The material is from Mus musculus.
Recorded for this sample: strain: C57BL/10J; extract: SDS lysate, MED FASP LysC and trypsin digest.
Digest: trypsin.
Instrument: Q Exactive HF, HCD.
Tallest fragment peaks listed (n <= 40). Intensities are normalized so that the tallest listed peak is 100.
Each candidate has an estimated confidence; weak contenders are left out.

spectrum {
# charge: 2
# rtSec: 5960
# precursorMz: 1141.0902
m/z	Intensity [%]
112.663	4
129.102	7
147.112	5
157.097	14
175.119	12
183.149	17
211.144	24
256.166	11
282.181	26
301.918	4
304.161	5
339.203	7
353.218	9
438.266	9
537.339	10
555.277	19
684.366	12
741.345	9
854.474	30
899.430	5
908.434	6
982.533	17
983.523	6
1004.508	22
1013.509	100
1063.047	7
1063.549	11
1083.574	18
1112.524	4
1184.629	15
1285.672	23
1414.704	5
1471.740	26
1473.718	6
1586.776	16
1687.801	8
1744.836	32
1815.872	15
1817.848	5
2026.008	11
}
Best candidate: GVVPLAGTDGETTTQGLD[Dehydrated]GLLER - very likely
PTMs: dehydration on D18; Calculated monoisotopic mass: 2280.1598 Da; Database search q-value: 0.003; Protein: Fructose-bisphosphate aldolase C (Aldoc, P05063); Protein's organism: Mus musculus; Order taken from the database: G1-V2, G16-L17, D18-L21
Marked peaks: a2 129.102 | b2 157.097 | y1 175.119 | internal PL-28 183.149 | internal PL 211.144 | b3 256.166 | internal PLA 282.181 | y2 304.161 | internal PLAG 339.203 | b4 353.218 | b6 537.339 | internal PLAGTD 555.277 | y6 684.366 | y8 854.474 | y18-18^2 899.430 | y18^2 908.434 | y9 982.533 | y20-18^2 1004.508 | y20^2 1013.509 | y21^2 1063.047 | y21^2+i 1063.549 | y10 1083.574 | y11 1184.629 | y12 1285.672 | y13 1414.704 | y14 1471.740 | y15 1586.776 | y16 1687.801 | y17 1744.836 | y18 1815.872 | y20 2026.008